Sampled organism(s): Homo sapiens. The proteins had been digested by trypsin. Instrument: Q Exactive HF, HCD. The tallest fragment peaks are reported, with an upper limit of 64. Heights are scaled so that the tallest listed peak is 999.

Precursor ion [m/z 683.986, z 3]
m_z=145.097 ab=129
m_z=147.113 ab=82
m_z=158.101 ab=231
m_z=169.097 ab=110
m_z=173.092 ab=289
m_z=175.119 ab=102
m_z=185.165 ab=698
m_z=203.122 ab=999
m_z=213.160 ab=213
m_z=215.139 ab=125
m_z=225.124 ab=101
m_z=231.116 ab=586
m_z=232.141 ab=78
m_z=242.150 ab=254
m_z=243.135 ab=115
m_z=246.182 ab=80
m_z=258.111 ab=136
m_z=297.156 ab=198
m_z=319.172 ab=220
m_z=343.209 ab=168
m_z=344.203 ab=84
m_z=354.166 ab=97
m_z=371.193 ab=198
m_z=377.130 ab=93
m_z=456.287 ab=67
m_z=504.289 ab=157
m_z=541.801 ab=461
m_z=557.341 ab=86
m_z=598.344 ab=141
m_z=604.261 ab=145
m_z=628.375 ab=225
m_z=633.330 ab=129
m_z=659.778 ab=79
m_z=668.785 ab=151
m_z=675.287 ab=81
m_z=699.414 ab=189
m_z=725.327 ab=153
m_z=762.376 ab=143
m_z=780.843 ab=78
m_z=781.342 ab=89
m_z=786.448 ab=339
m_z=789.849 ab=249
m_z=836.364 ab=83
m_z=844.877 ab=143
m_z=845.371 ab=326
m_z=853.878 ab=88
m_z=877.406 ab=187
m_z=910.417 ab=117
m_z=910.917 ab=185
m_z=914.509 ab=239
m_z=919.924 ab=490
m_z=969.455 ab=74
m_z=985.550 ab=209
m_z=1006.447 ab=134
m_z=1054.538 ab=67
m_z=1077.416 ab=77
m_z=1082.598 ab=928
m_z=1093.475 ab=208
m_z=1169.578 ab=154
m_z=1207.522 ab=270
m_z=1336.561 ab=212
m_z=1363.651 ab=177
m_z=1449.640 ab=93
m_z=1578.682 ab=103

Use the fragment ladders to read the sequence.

The precursor m/z of 683.986 at charge 3+ translates to a neutral mass of 2048.936 Da.

y ions read from the C-terminal end; the starting point is water plus a proton (19.018):
y1 175.119: +156.101 = R
y2 232.141: +57.022 = G
y3 319.172: +87.031 = S
y5 504.289: +185.117 = a gap, perhaps G + K
y6 633.330: +129.041 = E
y7 762.376: +129.046 = E
y8 877.406: +115.030 = D
y9 1006.447: +129.041 = E
y10 1093.475: +87.028 = S
y11 1207.522: +114.047 = N
y12 1336.561: +129.039 = E
y13 1449.640: +113.079 = L/I
y14 1578.682: +129.042 = E
Delta (MH+ - last y): 471.26 = a gap, left open

Reading from the N-terminal end, the b series starts at a proton (1.007):
b2 231.116: +230.109 = a gap, perhaps E + T, or M + V
b3 344.203: +113.087 = L/I

Between the cleavages of b 344.203 and y 1578.682, by the precursor mass: 128.07 = Q

Result: <230.109>LQELENSEDEE<185.117>SGR, incomplete where a mass is shown. L = Leu or Ile.

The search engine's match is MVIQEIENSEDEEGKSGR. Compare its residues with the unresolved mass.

Gap 230.109 -> MV (230.109)
Gap 185.117 -> GK (185.116)
Whole peptide: calculated 2048.932 Da, measured 2048.936.

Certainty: near certain
Identified fragments: 175.12 y(1), 185.17 internal VI-CO, 203.12 a(2), 213.16 internal VI, 215.14 internal EI-CO, 225.12 internal EI-H2O, 231.12 b(2), 232.14 y(2), 242.15 internal IQ, 243.14 internal EI, 258.11 internal QE, 319.17 y(3), 344.20 b(3), 371.19 internal IQE, 504.29 y(5), 604.26 y(11)(2+), 633.33 y(6), 659.78 y(12)-H2O(2+), 668.79 y(12)(2+), 725.33 y(13)(2+), 762.38 y(7), 780.84 y(14)-H2O(2+), 781.34 y(14)-NH3(2+), 789.85 y(14)(2+), 844.88 y(15)-H2O(2+), 845.37 y(15)-NH3(2+), 853.88 y(15)(2+), 877.41 y(8), 910.42 y(16)(2+), 910.92 y(16)(2+) 13C, 1006.45 y(9), 1093.48 y(10), 1207.52 y(11), 1336.56 y(12), 1449.64 y(13), 1578.68 y(14)